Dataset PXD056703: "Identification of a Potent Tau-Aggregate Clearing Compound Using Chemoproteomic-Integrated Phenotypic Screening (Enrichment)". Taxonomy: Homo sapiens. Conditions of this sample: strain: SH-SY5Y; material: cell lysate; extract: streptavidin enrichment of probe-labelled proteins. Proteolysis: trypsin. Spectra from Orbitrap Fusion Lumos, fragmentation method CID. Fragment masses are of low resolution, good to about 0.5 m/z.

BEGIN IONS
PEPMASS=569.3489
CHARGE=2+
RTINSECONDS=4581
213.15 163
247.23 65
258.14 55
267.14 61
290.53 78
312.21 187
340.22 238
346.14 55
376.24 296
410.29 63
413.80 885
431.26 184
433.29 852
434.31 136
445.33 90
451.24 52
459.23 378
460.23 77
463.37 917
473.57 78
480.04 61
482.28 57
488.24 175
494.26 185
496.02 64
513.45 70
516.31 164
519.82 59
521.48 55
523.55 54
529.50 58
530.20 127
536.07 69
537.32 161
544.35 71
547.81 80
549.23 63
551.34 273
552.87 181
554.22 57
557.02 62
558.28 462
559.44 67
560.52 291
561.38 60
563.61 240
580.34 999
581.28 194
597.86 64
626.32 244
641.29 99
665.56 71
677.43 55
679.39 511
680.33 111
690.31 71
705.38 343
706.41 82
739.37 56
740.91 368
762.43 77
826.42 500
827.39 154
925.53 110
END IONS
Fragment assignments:
mz,ion
376.24,y1
433.29,y2
580.34,y3
679.39,y4
340.22,y4++
826.42,y5
413.80,y5++
925.53,y6
463.37,y6++
519.82,y7++
213.15,b2
312.21,b3
459.23,b4
558.28,b5
705.38,b6
762.43,b7
431.26,a4
677.43,a6
560.52,prec-H2O++
434.31,y2 13C
460.23,b4 13C
559.44,b5 13C
581.28,y3 13C
680.33,y4 13C
706.41,b6 13C
827.39,y5 13C
Top candidate: VLVFVM[Oxidation]GK[TMT6plex]
Probability: 99%
Modified residues: oxidation on M6 and a TMT 6/10/11-plex tag on K8 | Elemental formula: C51[13C]4H93N10[15N]O12S | Precursor error: +0.2 ppm | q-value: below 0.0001 | Order taken from the database: none